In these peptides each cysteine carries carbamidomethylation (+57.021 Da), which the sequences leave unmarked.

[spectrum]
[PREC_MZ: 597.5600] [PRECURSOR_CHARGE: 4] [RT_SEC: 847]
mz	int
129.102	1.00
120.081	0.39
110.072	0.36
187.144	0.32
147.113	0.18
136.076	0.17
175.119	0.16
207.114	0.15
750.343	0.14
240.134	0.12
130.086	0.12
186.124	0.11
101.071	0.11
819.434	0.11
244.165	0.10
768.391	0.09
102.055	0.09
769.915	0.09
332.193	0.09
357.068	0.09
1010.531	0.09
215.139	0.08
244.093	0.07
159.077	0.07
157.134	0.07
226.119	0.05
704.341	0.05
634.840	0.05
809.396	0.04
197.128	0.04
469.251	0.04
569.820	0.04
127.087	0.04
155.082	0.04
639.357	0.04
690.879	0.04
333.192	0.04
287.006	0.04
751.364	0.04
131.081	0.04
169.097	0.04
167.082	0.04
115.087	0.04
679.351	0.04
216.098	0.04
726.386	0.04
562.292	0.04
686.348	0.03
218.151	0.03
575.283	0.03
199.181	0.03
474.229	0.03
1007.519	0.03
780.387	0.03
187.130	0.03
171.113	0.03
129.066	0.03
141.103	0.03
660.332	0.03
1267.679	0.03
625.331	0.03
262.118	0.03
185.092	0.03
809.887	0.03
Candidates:
- GKFNTSDVSAIEKNKEGLHNAK (prob. 90%)
Elemental formula: C102H167N31O35
Monoisotopic mass: 2386.2241 Da
Error: -5.5 ppm
Bonds covered: 14 of 21
Source protein: Hexokinase-1 (HK1, P19367)
Protein positions: 332-353
Measured neutral mass: 2386.211 Da
Annotation: {"y1": 147.113, "y2": 218.151, "y3": 332.193, "y4": 469.251, "y6": 639.357, "y7": 768.391, "y9": 1010.531, "y10^2": 569.820, "y11": 1267.679, "y12^2": 690.879, "y14^2": 769.915, "b2": 186.124, "b3": 333.192, "b7": 750.343, "y1-H2O": 129.102, "y1-NH3": 130.086, "y11-H2O^2": 625.331, "b2-NH3": 169.097, "Imm-E": 102.055, "Imm-H": 110.072, "Imm-F": 120.081}

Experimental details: Species sampled: Homo sapiens. Recorded for this sample: material: primary fibroblasts; treatment: untreated control; extract: cytoplasmic fraction; method: LC-MS/MS data-dependent, Q Exactive, label-free. The sample was digested using trypsin. Frag. method: HCD.